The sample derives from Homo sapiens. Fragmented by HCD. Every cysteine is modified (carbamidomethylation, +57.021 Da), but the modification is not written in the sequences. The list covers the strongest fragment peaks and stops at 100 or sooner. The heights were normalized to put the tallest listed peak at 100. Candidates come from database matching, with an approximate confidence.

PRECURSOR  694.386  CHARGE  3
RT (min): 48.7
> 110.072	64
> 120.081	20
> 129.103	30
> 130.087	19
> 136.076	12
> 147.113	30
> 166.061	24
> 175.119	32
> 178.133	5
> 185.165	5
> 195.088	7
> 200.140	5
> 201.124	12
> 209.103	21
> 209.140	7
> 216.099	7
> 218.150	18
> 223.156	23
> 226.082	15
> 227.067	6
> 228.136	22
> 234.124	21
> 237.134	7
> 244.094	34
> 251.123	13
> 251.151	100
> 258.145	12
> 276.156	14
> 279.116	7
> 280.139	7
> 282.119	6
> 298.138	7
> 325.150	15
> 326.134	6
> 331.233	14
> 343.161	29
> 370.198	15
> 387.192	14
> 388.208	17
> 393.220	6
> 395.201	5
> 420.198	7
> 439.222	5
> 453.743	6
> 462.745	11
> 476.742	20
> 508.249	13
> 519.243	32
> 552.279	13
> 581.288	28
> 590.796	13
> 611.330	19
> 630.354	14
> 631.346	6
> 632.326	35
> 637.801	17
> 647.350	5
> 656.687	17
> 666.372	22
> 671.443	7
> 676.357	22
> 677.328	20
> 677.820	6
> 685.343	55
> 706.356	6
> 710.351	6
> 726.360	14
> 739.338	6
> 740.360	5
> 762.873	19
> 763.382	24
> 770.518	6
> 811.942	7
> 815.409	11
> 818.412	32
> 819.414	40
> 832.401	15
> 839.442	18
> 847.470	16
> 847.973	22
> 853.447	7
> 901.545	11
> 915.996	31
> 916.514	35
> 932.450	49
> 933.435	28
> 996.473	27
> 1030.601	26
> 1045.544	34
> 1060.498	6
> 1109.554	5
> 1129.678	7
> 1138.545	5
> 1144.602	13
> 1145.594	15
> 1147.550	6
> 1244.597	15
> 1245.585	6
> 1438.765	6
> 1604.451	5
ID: LHHAALN[Deamidated]GHVEMVNLLLAK (0.99)
Formula: C93H153N27O25S; Share of listed intensity explained: 36%; Bonds covered: 16 of 18; Protein: Serine/threonine-protein phosphatase 6 regulatory ankyrin repeat subunit B (ANKRD44, Q8N8A2); Residues: 144-162; Organism: Homo sapiens; Measured neutral mass: 2080.136 Da; Order not shown by the fragments: A5-L6, N7-G8
Annotation: 147.113 = y1 | 218.150 = y2 | 331.233 = y3 | 671.443 = y6 | 770.518 = y7 | 901.545 = y8 | 1030.601 = y9 | 1129.678 = y10 | 1438.765 = y13 | 811.942 = y15++ | 847.470 = y16++ | 915.996 = y17++ | 656.687 = y18+++ | 251.151 = b2 | 388.208 = b3 | 815.409 = b8 | 476.742 = b9++ | 590.796 = b11++ | 762.873 = b14++ | 819.414 = b15++ | 129.103 = y1-H2O | 130.087 = y1-NH3 | 200.140 = y2-H2O | 201.124 = y2-NH3 | 370.198 = b3-H2O | 223.156 = a2 | 280.139 = internal-HAA | 110.072 = imm H | 847.973 = y16++ iso1